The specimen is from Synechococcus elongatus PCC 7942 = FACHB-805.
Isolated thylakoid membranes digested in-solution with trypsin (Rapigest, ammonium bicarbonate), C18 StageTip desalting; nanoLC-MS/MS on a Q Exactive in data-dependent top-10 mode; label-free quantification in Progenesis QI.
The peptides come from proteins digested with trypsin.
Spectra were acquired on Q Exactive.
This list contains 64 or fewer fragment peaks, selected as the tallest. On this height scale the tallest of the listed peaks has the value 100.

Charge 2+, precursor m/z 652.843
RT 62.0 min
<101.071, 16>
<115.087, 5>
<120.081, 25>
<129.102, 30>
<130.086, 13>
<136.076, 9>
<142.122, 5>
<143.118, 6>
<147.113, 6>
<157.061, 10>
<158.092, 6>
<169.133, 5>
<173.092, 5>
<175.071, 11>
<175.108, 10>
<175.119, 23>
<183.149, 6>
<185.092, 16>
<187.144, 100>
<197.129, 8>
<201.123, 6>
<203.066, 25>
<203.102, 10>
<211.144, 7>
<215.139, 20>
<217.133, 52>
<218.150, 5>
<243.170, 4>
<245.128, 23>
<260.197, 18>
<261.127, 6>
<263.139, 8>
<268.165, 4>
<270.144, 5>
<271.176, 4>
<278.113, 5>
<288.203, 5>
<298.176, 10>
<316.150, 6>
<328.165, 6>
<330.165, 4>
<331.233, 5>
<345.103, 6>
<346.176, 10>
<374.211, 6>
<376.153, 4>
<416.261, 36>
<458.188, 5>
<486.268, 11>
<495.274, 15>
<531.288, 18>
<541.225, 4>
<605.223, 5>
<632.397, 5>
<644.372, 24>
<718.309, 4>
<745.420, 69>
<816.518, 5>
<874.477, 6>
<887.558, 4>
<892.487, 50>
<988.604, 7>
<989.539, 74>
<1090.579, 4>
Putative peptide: SDLPFTLDQLR (confident, 99%)
Mods: none; Formula: C58H93N15O19; Explained intensity: 71%; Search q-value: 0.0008; Neutral mass: 1303.671 Da
Labelled peaks:
175.119: y1 +R
288.203: y2 +L
416.261: y3 +Q
531.288: y4 +D
644.372: y5 +L
745.420: y6 +T
892.487: y7 +F
989.539: y8 +P
495.274: y8²⁺
203.066: b2 +SD
316.150: b3 +L
158.092: y1-NH3
271.176: y2-NH3
874.477: y7-H2O
486.268: y8-H2O²⁺
175.071: a2
183.149: internal LP-CO
187.144: internal TL-CO
197.129: internal TL-H2O
211.144: internal LP
215.139: internal TL
217.133: internal PF-CO
245.128: internal PF
328.165: internal PFT-H2O
330.165: internal TLD
346.176: internal PFT
101.071: immonium Q
120.081: immonium F
Probably co-isolated: TTLTAAITTVLAK/2 at m/z 652.40, with y1 147.113, b2 203.102, y2 218.150, y3 331.233, y6 632.397, y8 816.518, y9 887.558, y10 988.604